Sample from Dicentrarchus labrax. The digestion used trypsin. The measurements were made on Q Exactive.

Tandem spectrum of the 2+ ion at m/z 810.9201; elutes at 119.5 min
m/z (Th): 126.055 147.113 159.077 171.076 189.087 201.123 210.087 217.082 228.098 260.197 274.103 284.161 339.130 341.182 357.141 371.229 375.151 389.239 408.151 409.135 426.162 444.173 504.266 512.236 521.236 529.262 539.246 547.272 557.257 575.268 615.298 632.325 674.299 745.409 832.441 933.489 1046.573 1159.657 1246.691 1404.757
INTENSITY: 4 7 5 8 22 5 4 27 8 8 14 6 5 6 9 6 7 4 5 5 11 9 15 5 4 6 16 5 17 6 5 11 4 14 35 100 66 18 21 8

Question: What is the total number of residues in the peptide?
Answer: Number of residues: 15.

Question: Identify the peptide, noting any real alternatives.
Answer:
1) SEGTSLITSLQDELK: 99%

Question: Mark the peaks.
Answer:
y1	147.113
internal-GT	159.077
a2	189.087
internal-SL	201.123
b2	217.082
y2	260.197
b3	274.103
b4-H2O	357.141
y3-H2O	371.229
b4	375.151
y3	389.239
b5-H2O	444.173
y4	504.266
a6	547.272
b6-H2O	557.257
b6	575.268
y5-NH3	615.298
y5	632.325
y6	745.409
y7	832.441
y8	933.489
y9	1046.573
y10	1159.657
y11	1246.691
y13	1404.757